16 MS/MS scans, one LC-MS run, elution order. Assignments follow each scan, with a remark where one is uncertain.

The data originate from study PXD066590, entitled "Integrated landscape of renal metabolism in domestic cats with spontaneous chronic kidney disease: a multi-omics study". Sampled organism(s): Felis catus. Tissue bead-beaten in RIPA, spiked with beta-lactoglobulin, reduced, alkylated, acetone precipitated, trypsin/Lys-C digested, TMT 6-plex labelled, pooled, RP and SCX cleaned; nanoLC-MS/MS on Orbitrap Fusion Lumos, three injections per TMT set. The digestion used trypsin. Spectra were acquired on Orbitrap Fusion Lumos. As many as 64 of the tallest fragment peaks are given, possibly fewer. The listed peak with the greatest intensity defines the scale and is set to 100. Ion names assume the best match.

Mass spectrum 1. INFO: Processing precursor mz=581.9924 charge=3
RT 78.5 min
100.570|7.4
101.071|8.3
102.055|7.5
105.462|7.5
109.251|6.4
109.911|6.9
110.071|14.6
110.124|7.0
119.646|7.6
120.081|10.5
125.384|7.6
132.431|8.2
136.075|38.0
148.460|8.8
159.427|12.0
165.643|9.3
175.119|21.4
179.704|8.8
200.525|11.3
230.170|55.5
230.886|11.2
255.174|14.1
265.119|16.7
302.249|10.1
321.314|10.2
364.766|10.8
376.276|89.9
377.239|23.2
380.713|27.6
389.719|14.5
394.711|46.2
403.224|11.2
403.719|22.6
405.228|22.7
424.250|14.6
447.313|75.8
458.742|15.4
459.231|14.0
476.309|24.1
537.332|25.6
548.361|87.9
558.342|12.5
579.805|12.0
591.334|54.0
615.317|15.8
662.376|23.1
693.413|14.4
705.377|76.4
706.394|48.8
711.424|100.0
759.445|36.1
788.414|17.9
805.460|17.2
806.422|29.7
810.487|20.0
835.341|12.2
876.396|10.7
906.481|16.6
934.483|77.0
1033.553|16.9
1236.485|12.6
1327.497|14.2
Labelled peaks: y1 = 376.28, y2 = 447.31, y3 = 548.36, y4 = 711.42, y5 = 810.49, b1 = 377.24, b2 = 476.31, b3 = 591.33, b4 = 705.38, b5 = 806.42, b6 = 934.48, b7 = 1033.55, y4-H2O = 693.41, b5-H2O = 788.41, internal-YT = 265.12, Imm-Q = 101.07, Imm-F = 120.08, Imm-Y = 136.08, intact tag = 230.17
Top hit: (+229.16)-FVDNTQVYTAK(+229.16)
Confidence: very high
Next best: nothing close

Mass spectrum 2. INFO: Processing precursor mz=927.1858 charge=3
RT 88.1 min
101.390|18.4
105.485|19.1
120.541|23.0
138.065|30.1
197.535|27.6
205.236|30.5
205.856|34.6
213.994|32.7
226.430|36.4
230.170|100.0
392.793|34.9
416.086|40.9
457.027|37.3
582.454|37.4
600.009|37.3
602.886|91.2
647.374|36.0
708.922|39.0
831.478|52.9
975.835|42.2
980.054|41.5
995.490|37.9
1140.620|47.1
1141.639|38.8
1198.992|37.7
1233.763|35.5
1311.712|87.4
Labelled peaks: y7 2+ = 602.89, y9 2+ = 708.92, y12 2+ = 831.48, y15 2+ = 980.05, y18 2+ = 1140.62, b4 = 647.37, intact tag = 230.17
Top hit: (+229.16)-GNVFSSPTVSGTPN(+0.98)K(+229.16)ETAGLK(+229.16)
Confidence: moderate
Next best: nothing close

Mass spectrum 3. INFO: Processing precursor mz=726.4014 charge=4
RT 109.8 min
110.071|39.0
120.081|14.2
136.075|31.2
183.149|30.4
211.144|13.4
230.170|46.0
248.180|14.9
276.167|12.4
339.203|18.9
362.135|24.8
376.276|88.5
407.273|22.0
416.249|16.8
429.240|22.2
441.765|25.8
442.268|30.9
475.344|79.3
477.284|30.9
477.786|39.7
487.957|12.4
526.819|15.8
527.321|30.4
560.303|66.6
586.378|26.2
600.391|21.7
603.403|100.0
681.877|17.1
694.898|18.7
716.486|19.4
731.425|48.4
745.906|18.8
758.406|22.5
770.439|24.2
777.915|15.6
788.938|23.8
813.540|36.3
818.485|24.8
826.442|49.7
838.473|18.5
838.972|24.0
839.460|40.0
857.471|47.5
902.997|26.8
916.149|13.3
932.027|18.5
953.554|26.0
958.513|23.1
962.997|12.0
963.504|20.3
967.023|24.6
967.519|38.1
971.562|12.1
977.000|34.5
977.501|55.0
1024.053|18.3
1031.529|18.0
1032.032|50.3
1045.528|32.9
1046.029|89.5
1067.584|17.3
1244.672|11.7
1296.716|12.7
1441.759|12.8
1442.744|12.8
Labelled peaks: y1 = 376.28, y2 = 475.34, y3 = 603.40, y4 = 716.49, y5 = 813.54, y5 2+ = 407.27, y10 2+ = 731.43, y11 2+ = 788.94, y12 2+ = 838.47, y13 2+ = 903.00, y14 2+ = 967.02, b1 = 416.25, b3 = 560.30, b5 = 770.44, b6 = 857.47, b11 = 1441.76, b15 2+ = 977.00, b16 2+ = 1045.53, y3-NH3 = 586.38, y14-NH3 2+ = 958.51, b6-H2O = 839.46, internal-PL-CO = 183.15, internal-PL = 211.14, internal-PLQ = 339.20, internal-LSLQ = 442.27, Imm-H = 110.07, intact tag = 230.17, y12 2+ 13C = 838.97, y14 2+ 13C = 967.52, b15 2+ 13C = 977.50
Top hit: (+229.16)-WSGPLSLQEVDERPQ(+0.98)HPLQVK(+229.16)
Confidence: high
Next best: nothing close

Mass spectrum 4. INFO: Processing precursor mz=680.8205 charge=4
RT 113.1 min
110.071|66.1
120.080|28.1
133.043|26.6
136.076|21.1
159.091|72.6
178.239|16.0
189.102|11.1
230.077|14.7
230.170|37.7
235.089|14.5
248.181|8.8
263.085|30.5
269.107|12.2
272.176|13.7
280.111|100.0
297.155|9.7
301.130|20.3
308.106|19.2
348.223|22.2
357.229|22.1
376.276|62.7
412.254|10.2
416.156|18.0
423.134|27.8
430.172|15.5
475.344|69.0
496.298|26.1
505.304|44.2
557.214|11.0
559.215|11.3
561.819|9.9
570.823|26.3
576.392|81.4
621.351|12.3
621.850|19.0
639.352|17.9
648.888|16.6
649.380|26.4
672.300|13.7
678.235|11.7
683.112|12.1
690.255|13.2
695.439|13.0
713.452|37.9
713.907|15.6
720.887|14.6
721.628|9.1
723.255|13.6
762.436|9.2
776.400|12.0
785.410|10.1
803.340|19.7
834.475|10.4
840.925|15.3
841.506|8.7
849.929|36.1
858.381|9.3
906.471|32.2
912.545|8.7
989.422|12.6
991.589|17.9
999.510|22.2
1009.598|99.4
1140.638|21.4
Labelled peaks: y1 = 376.28, y2 = 475.34, y3 = 576.39, y4 = 713.45, y4 2+ = 357.23, y5 = 841.51, y6 = 912.55, y7 = 1009.60, y7 2+ = 505.30, y8 = 1140.64, y8 2+ = 570.82, y9 2+ = 639.35, y10 2+ = 720.89, y11 2+ = 785.41, y12 2+ = 849.93, y13 2+ = 906.47, y14 2+ = 999.51, b2 = 308.11, b3 = 423.13, b5 = 723.26, y4-H2O = 695.44, y4-H2O 2+ = 348.22, y5-H2O 2+ = 412.25, y7-H2O = 991.59, y7-H2O 2+ = 496.30, y8-H2O 2+ = 561.82, y11-H2O 2+ = 776.40, y12-H2O 2+ = 840.93, a1 = 133.04, a2 = 280.11, internal-DN = 230.08, internal-HM = 269.11, internal-PAQ = 297.16, internal-NW = 301.13, internal-DNW = 416.16, internal-EYH = 430.17, internal-EEYH = 559.22, Imm-H = 110.07, Imm-F = 120.08, Imm-Y = 136.08, Imm-W = 159.09, intact tag = 230.17
Top hit: C(+57.02)FDNWWLEEYHMPAQHTVK(+229.16)
Confidence: very high
Next best: nothing close

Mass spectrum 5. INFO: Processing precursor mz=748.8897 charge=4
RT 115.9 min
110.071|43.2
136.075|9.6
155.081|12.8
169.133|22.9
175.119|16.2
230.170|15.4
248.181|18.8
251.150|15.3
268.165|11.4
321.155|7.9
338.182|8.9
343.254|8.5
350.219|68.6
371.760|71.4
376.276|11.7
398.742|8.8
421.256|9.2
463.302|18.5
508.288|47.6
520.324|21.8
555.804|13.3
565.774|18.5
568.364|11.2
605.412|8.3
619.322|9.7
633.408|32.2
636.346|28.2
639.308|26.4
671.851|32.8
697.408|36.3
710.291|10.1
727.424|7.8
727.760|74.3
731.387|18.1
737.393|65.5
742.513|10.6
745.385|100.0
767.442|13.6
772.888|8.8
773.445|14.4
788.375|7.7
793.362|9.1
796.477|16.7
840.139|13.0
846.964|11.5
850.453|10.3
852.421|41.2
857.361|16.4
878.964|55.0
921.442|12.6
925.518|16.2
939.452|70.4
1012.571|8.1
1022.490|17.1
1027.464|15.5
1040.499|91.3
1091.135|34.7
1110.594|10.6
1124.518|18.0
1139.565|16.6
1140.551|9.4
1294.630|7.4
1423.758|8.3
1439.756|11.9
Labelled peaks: y1 = 175.12, y2 = 338.18, y4 = 508.29, y5 = 636.35, y6 = 737.39, y7 = 852.42, y8 = 939.45, y9 = 1040.50, y10 = 1139.57, b3 = 350.22, b4 = 463.30, b5 = 520.32, b6 = 633.41, b12 2+ = 671.85, b13 2+ = 745.39, b15 2+ = 850.45, b16 2+ = 878.96, y2-NH3 = 321.16, y5-NH3 = 619.32, y8-H2O = 921.44, y9-H2O = 1022.49, a6 = 605.41, internal-GP = 155.08, internal-HL = 251.15, internal-GLP = 268.17, internal-HLGL = 421.26, internal-PAM(+15.99)EHQ = 710.29, Imm-H = 110.07, Imm-Y = 136.08
Top hit: LVHLGLPAM(+15.99)EHQFPLGPVTSDTQGLYR
Confidence: high
Next best: nothing close

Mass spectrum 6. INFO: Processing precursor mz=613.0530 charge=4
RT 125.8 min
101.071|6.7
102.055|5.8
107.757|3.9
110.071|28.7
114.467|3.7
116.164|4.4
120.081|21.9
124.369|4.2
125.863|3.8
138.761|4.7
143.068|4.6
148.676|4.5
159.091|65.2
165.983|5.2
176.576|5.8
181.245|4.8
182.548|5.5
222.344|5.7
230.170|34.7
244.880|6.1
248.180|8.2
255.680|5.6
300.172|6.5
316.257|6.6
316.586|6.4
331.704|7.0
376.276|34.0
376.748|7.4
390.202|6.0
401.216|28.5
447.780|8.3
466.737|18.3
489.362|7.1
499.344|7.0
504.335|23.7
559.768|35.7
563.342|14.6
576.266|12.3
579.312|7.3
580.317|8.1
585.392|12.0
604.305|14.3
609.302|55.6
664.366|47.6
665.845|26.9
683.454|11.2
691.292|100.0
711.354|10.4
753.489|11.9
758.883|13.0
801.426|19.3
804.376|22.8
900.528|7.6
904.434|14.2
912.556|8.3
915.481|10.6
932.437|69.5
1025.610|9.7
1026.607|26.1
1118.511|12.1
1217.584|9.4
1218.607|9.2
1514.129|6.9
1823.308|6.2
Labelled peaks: y1 = 376.28, y2 = 504.34, y3 = 664.37, y4 = 801.43, y4 2+ = 401.22, y5 2+ = 466.74, y7 2+ = 559.77, y8 2+ = 609.30, y9 2+ = 665.85, y10 2+ = 758.88, b1 = 390.20, b3 = 576.27, b4 = 691.29, b5 = 804.38, b6 = 932.44, b7 = 1118.51, a6 = 904.43, internal-WL = 300.17, Imm-Q = 101.07, Imm-E = 102.06, Imm-H = 110.07, Imm-W = 159.09, intact tag = 230.17
Top hit: (+229.16)-C(+57.02)GEDLQWLVGEMHC(+57.02)QK(+229.16) isolated at M+1
Confidence: very high
Next best: nothing close

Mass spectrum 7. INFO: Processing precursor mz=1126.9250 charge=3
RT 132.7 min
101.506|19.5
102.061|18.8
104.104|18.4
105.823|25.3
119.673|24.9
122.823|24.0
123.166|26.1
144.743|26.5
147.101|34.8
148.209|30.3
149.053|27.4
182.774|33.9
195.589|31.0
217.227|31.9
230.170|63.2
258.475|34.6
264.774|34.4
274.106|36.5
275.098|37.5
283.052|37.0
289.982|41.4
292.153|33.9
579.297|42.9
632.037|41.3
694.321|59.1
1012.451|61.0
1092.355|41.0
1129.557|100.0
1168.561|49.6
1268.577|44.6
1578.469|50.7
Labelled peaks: y7 = 1129.56, b3 = 579.30, b4 = 694.32, b7 = 1012.45, b9 = 1168.56, intact tag = 230.17
Top hit: (+229.16)-GYEN(+0.98)GNFVGPTIISNVK(+229.16)PTMTC(+57.02)YK(+229.16)
Confidence: low
Next best: nothing close

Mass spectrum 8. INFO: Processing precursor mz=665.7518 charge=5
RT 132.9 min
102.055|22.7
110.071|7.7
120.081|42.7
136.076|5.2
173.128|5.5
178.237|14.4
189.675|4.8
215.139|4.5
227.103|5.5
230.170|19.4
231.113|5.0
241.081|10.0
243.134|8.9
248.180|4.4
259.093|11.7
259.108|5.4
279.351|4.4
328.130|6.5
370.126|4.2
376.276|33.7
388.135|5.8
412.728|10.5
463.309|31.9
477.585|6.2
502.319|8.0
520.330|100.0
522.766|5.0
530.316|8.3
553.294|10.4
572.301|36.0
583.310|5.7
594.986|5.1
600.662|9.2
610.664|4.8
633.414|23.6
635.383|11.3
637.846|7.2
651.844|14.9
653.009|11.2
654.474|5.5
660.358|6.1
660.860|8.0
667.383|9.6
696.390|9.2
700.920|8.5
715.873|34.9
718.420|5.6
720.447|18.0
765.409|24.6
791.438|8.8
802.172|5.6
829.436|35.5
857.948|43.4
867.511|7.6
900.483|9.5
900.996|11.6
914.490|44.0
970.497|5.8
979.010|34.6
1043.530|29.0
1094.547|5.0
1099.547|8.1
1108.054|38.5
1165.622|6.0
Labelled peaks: y1 = 376.28, y2 = 463.31, y3 = 520.33, y4 = 633.41, y5 = 720.45, y6 = 867.51, b3 = 583.31, b4 = 696.39, b5 2+ = 412.73, b8 = 1165.62, b9 2+ = 651.84, b10 2+ = 715.87, b10 3+ = 477.59, b11 2+ = 765.41, b12 2+ = 829.44, b12 3+ = 553.29, b13 2+ = 857.95, b13 3+ = 572.30, b14 2+ = 914.49, b15 2+ = 979.01, b15 3+ = 653.01, b16 2+ = 1043.53, b17 2+ = 1108.05, y3-H2O = 502.32, b15-NH3 2+ = 970.50, b17-NH3 2+ = 1099.55, internal-EL-CO = 215.14, internal-EE-H2O = 241.08, internal-EL = 243.13, internal-EE = 259.09, internal-EEE-H2O = 370.13, internal-EEE = 388.14, Imm-E = 102.06, Imm-H = 110.07, Imm-F = 120.08, intact tag = 230.17
Top hit: (+229.16)-SHELQLNNHQVQGLEEELEFSLGSK(+229.16) isolated at M+1
Confidence: very high
Next best: nothing close

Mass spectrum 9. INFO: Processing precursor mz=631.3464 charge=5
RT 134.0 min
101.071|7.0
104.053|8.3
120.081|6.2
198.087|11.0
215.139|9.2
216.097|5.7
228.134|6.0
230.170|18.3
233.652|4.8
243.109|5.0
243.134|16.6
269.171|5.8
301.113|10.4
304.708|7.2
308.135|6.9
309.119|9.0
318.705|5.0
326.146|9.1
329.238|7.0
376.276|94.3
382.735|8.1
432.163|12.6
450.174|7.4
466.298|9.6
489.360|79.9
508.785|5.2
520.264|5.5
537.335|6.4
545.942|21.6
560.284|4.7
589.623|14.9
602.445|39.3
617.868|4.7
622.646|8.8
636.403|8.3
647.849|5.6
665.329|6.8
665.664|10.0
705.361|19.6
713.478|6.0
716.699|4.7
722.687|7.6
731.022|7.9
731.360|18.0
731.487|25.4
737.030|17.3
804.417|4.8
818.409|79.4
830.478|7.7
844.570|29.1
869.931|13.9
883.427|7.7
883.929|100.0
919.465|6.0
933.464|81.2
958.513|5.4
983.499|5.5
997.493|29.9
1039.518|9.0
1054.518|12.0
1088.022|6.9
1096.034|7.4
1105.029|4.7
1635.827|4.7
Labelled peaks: y1 = 376.28, y2 = 489.36, y3 = 602.45, y4 = 731.49, y5 = 844.57, b1 = 329.24, b2 = 466.30, b2 2+ = 233.65, b3 = 537.34, b3 2+ = 269.17, b4 = 636.40, b4 2+ = 318.71, b5 2+ = 382.74, b7 = 1039.52, b7 2+ = 520.26, b9 2+ = 647.85, b10 2+ = 705.36, b12 2+ = 818.41, b12 3+ = 545.94, b13 2+ = 883.93, b13 3+ = 589.62, b14 2+ = 933.46, b14 3+ = 622.65, b15 2+ = 997.49, b15 3+ = 665.33, b16 2+ = 1054.52, b17 2+ = 1105.03, b17 3+ = 737.03, y4-H2O = 713.48, b17-H2O 2+ = 1096.03, internal-NT-H2O = 198.09, internal-LE-CO = 215.14, internal-NT = 216.10, internal-VQ = 228.13, internal-QN = 243.11, internal-LE = 243.13, Imm-Q = 101.07, Imm-M = 104.05, intact tag = 230.17, b15 3+ 13C = 665.66
Top hit: (+229.16)-VHAVQC(+57.02)DVRDPEMVQNTVLELIK(+229.16) isolated at M+1
Confidence: very high
Next best: nothing close

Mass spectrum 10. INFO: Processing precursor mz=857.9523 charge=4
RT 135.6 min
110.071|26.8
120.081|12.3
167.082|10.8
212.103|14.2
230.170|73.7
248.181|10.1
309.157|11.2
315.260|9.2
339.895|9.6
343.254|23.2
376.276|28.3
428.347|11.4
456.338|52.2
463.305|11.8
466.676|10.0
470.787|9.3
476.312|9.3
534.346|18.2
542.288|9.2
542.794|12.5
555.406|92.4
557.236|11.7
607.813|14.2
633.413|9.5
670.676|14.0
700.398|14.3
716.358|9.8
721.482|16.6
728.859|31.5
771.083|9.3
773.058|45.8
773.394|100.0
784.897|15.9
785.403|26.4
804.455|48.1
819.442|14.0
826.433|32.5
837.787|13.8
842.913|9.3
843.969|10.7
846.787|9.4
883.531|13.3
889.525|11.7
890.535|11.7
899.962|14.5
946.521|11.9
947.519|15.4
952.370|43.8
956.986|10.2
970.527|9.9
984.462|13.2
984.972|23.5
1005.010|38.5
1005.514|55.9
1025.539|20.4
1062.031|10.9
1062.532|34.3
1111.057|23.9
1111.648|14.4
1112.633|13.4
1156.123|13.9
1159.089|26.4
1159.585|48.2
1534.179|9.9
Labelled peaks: y6 = 700.40, y12 2+ = 819.44, y14 2+ = 956.99, y15 2+ = 1005.51, y15 3+ = 670.68, y16 2+ = 1062.53, y17 2+ = 1111.06, y18 2+ = 1159.59, y18 3+ = 773.39, b1 = 343.25, b2 = 456.34, b3 = 555.41, b6 = 883.53, b8 = 1111.65, a1 = 315.26, a2 = 428.35, internal-PPN = 309.16, intact tag = 230.17
Top hit: (+229.16)-LLVPC(+57.02)ALDPPNPN(+0.98)C(+57.02)YVC(+57.02)ASK(+229.16)PEVTVR
Confidence: low
Next best: (+229.16)-LLVPC(+57.02)ALDPPN(+0.98)PNC(+57.02)YVC(+57.02)ASK(+229.16)PEVTVR (very low)
Too few site-determining ions to place the modification firmly.

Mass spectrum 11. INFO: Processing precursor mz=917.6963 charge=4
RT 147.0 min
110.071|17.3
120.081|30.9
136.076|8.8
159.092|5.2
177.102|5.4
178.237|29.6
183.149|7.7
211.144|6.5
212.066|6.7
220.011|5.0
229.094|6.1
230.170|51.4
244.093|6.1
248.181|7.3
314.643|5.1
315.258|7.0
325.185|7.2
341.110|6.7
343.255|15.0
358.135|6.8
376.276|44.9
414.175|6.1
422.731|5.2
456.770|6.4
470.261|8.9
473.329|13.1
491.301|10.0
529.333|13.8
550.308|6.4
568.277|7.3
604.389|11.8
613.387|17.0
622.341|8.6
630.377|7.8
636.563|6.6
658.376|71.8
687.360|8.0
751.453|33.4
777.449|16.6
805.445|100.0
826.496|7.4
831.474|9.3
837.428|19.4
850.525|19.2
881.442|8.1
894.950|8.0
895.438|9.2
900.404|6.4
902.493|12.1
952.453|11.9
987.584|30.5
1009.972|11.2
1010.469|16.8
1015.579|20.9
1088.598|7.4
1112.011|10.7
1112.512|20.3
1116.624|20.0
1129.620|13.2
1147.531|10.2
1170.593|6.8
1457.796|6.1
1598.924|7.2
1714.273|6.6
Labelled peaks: y1 = 376.28, y2 = 491.30, y3 = 604.39, y4 = 751.45, y5 = 850.53, y6 = 987.58, y7 = 1116.62, y12 2+ = 837.43, y13 2+ = 894.95, y14 2+ = 952.45, y15 2+ = 1009.97, y17 2+ = 1112.01, y18 2+ = 1147.53, b1 = 343.26, b2 = 529.33, b3 = 658.38, b4 = 805.45, b5 = 902.49, b6 = 1015.58, b7 = 1129.62, y7-NH3 2+ = 550.31, a1 = 315.26, a3 = 630.38, a4 = 777.45, internal-PI-CO = 183.15, internal-PI = 211.14, internal-NN = 229.09, internal-NE = 244.09, internal-PIN = 325.19, internal-NNE = 358.14, internal-EFH = 414.18, Imm-H = 110.07, Imm-F = 120.08, Imm-W = 159.09, intact tag = 230.17, y15 2+ 13C = 1010.47, y17 2+ 13C = 1112.51
Top hit: (+229.16)-LWEFPINNEAGFDDDGSEFHEHVFLDK(+229.16) isolated at M+2
Confidence: very high
Next best: nothing close

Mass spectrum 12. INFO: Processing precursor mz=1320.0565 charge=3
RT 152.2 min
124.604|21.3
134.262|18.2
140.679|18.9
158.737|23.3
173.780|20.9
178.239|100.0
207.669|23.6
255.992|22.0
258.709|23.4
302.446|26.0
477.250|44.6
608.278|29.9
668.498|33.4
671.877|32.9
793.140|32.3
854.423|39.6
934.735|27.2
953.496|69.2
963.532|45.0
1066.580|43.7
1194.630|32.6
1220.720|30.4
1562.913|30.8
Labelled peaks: y9 = 1220.72, y13 = 1562.91, y16 2+ = 963.53, b5 = 854.42, b6 = 953.50, b7 = 1066.58, b9 = 1194.63
Top hit: (+229.16)-AFYENVLGAQVSEVVPVPEHGVSVVFVNLGNTK(+229.16) isolated at M+1
Confidence: low
Next best: nothing close

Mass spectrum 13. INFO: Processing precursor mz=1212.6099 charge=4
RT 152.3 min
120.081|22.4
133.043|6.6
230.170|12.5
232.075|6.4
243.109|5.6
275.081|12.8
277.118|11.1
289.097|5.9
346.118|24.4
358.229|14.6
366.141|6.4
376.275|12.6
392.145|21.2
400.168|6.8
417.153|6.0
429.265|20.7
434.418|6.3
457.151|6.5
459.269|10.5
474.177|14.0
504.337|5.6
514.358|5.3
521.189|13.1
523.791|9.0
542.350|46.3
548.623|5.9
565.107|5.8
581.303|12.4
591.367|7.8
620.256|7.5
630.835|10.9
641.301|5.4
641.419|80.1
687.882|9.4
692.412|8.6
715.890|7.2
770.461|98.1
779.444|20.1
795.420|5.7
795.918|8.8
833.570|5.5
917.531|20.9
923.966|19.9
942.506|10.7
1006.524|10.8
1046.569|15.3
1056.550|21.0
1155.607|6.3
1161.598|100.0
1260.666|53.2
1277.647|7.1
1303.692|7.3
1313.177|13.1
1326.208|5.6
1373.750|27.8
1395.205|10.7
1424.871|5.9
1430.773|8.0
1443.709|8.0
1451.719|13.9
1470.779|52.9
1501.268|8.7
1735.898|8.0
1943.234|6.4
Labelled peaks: y1 = 376.28, y2 = 504.34, y3 = 591.37, y4 = 692.41, y5 = 779.44, y6 = 942.51, y7 = 1056.55, y11 = 1470.78, y14 = 1735.90, y16 2+ = 1006.52, b1 = 358.23, b2 = 429.27, b3 = 542.35, b4 = 641.42, b5 = 770.46, b6 = 917.53, b7 = 1046.57, b8 = 1161.60, b9 = 1260.67, b10 = 1373.75, b11 = 1430.77, y12-H2O 2+ = 795.42, a3 = 514.36, internal-AC(+57.02) = 232.08, internal-NQ = 243.11, internal-C(+57.02)N = 275.08, internal-EF = 277.12, internal-GAC(+57.02) = 289.10, internal-AC(+57.02)N = 346.12, internal-FED = 392.15, internal-AC(+57.02)NA = 417.15, internal-EFED = 521.19, Imm-F = 120.08, Imm-C(cam) = 133.04, intact tag = 230.17, y12-H2O 2+ 13C = 795.92
Top hit: (+229.16)-QALVEFEDVLGAC(+57.02)NAVNYAADNQIYIAGHPAFVNYSTSQK(+229.16) isolated at M+1
Confidence: low
Next best: (+229.16)-QALVEFEDVLGAC(+57.02)NAVNYAADN(+0.98)QIYIAGHPAFVNYSTSQK(+229.16) (very low)
The 1 Da shift has two readings: isotope or deamidation.

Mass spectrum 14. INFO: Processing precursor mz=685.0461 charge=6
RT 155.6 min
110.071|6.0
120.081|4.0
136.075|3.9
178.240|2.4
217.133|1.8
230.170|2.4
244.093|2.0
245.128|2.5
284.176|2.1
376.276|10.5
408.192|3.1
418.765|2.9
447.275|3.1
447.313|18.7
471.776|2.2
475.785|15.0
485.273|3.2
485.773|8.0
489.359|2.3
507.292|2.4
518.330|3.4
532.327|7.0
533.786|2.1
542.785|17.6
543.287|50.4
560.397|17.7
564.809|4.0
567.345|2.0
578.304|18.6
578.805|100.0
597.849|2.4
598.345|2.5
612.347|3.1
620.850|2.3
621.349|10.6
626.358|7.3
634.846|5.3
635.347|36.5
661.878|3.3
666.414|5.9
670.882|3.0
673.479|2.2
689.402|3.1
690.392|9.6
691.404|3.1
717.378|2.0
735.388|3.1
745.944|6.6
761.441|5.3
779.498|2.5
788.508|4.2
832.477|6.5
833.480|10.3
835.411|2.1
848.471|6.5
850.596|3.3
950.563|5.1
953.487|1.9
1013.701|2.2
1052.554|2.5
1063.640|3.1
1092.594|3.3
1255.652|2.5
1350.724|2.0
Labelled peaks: y1 = 376.28, y2 = 447.31, y3 = 560.40, y4 = 673.48, y5 = 788.51, b3 = 567.35, b3 2+ = 284.18, b4 = 666.41, b5 = 779.50, b6 2+ = 418.77, b7 2+ = 447.28, b8 = 950.56, b8 2+ = 475.79, b9 = 1063.64, b9 2+ = 532.33, b10 2+ = 597.85, b11 2+ = 626.36, b12 2+ = 661.88, b13 2+ = 690.39, Imm-H = 110.07, intact tag = 230.17, b10 2+ 13C = 598.35
Top hit: (+229.16)-HVTVIGGGLMGAGIAQVAAATGHTVMLVDQTEDILAK(+229.16) isolated at M+2
Confidence: high
Next best: nothing close

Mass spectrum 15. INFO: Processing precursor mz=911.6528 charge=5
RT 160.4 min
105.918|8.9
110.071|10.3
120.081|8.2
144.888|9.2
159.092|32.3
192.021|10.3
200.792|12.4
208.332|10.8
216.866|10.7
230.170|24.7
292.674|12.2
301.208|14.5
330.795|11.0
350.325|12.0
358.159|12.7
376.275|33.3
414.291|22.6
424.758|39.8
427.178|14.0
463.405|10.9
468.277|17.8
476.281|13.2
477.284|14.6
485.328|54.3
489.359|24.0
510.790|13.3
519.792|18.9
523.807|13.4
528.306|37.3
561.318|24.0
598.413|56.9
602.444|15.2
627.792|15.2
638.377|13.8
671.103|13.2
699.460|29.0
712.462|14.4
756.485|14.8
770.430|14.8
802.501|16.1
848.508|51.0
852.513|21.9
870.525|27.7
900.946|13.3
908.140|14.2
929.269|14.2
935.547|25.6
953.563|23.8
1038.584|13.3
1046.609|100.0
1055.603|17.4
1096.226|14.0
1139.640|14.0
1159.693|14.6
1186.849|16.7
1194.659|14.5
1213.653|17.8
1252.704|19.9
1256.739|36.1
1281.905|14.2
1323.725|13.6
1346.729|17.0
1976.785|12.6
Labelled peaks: y6 = 638.38, y8 = 848.51, y8 2+ = 424.76, y10 = 1046.61, y10 2+ = 523.81, y11 = 1159.69, y12 = 1256.74, b1 = 301.21, b2 = 414.29, b3 = 485.33, b4 = 598.41, b5 = 699.46, b6 = 756.49, b7 = 870.53, b9 = 1055.60, b7-H2O = 852.51, b9-NH3 = 1038.58, Imm-H = 110.07, Imm-W = 159.09, intact tag = 230.17
Top hit: (+229.16)-ALALTGNQGIEAAMDWLMEHEDDPDVDEPLPTPLGHVLGR isolated at M+2
Confidence: high
Next best: nothing close

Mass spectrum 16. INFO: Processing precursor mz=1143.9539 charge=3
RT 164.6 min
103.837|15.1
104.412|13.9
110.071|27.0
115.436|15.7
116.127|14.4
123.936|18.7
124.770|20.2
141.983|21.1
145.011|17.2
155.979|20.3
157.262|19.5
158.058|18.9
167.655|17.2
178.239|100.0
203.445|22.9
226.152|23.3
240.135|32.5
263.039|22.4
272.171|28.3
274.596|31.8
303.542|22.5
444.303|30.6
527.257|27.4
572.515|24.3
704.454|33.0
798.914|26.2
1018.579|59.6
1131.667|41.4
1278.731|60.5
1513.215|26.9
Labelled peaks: y2 = 272.17, b2 = 444.30, b4 = 704.45, b7 = 1018.58, b8 = 1131.67, b9 = 1278.73, internal-PAA = 240.14, Imm-H = 110.07
Top hit: (+229.16)-LTLFQADLFPAALVHFGAEEPTGLFLEPR isolated at M+1
Confidence: low
Next best: nothing close